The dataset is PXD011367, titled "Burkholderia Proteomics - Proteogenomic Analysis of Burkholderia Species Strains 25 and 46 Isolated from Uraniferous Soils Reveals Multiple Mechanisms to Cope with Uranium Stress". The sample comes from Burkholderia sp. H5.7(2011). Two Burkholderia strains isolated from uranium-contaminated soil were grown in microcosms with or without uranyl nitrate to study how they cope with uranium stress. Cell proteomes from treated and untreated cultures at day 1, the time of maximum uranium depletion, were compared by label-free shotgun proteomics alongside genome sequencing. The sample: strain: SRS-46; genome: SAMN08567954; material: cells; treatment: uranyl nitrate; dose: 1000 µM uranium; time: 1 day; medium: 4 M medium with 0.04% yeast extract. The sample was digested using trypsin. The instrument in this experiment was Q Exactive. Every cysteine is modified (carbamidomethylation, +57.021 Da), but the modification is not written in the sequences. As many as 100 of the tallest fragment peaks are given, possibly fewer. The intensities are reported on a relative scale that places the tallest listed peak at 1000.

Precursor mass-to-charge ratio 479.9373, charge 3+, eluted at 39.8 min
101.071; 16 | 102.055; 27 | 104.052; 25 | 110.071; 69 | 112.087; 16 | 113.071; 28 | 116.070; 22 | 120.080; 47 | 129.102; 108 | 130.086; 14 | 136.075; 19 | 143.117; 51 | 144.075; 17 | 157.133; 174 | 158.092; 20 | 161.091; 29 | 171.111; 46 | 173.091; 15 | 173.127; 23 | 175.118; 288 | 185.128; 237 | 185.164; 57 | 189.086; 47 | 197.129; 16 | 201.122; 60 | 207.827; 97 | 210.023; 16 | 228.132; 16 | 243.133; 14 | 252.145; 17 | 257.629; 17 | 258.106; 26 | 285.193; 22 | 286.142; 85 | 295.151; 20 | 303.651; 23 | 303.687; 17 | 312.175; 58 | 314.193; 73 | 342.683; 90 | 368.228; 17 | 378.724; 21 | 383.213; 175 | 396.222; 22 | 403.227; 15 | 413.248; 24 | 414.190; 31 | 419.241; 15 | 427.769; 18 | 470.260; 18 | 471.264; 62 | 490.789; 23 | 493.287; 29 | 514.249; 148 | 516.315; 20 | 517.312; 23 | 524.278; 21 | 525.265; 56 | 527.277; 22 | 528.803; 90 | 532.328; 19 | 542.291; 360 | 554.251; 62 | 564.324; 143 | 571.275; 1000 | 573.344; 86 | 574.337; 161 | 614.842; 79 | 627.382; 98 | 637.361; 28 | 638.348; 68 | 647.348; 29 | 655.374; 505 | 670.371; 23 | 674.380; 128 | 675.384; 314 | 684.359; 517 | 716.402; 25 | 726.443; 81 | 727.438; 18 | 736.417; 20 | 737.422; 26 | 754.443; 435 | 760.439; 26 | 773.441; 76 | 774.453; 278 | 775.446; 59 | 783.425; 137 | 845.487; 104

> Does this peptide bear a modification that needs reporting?
The answer is no.

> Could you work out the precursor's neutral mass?
The expression (m/z − 1.00728) × 3 evaluates to 1436.790 Da.

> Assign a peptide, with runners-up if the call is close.
KGVQEIVIGMAHR (almost certain)

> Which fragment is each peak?
m/z 175.118: y_1
m/z 312.175: y_2
m/z 383.213: y_3
m/z 514.249: y_4
m/z 257.629: y_4++
m/z 571.275: y_5
m/z 286.142: y_5++
m/z 684.359: y_6
m/z 342.683: y_6++
m/z 783.425: y_7
m/z 285.193: b_3
m/z 413.248: b_4
m/z 542.291: b_5
m/z 655.374: b_6
m/z 754.443: b_7
m/z 158.092: y_1-NH3
m/z 295.151: y_2-NH3
m/z 554.251: y_5-NH3
m/z 396.222: b_4-NH3
m/z 524.278: b_5-H2O
m/z 525.265: b_5-NH3
m/z 637.361: b_6-H2O
m/z 638.348: b_6-NH3
m/z 737.422: b_7-NH3
m/z 627.382: a_6
m/z 726.443: a_7
m/z 143.117: IG-CO internal
m/z 171.111: IG internal
m/z 228.132: VQ internal
m/z 243.133: EI internal
m/z 258.106: QE internal
m/z 470.260: VQEI internal
m/z 101.071: immonium Q
m/z 102.055: immonium E
m/z 104.052: immonium M
m/z 110.071: immonium H
m/z 112.087: immonium R-NH3